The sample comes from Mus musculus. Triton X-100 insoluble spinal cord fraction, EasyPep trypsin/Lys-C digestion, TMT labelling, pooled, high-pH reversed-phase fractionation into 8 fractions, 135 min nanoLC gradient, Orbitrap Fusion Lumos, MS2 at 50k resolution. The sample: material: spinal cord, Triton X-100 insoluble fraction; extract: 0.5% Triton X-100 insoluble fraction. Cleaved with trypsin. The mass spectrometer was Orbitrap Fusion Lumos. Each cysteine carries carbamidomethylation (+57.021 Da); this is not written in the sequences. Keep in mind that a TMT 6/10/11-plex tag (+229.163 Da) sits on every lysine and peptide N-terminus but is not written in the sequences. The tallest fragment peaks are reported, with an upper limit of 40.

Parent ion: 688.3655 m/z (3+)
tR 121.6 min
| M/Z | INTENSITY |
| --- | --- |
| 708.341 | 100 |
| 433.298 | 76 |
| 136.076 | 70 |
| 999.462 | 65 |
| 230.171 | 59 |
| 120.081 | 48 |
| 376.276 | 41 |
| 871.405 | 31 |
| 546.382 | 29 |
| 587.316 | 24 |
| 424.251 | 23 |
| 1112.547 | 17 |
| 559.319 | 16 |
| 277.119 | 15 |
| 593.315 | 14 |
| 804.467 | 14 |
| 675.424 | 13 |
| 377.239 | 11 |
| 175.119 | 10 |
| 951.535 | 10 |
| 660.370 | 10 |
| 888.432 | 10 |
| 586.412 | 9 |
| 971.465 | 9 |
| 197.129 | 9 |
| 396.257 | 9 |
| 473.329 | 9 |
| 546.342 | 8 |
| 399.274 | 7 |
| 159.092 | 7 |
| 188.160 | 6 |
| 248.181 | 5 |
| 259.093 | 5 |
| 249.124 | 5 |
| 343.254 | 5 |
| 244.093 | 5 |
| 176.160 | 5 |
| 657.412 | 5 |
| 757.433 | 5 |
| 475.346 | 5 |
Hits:
1. FTDDYQLFEELGK	0.99
Modifications: only the fixed ones | Theoretical neutral mass: 2062.0665 Da | Explained intensity: 77% | Backbone bonds with an ion: 11 of 12 | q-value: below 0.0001 | Protein's organism: Mus musculus
Labelled peaks:
| m/z | ion |
|---|---|
| 120.081 | imm F |
| 136.076 | imm Y |
| 230.171 | cleaved tag |
| 249.124 | int. FE-CO |
| 259.093 | int. EE |
| 277.119 | int. FE |
| 376.276 | y1 |
| 377.239 | b1 |
| 433.298 | y2 |
| 546.382 | y3 |
| 593.315 | b3 |
| 657.412 | y4-H2O |
| 675.424 | y4 |
| 708.341 | b4 |
| 804.467 | y5 |
| 871.405 | b5 |
| 951.535 | y6 |
| 971.465 | a6 |
| 999.462 | b6 |
| 1112.547 | b7 |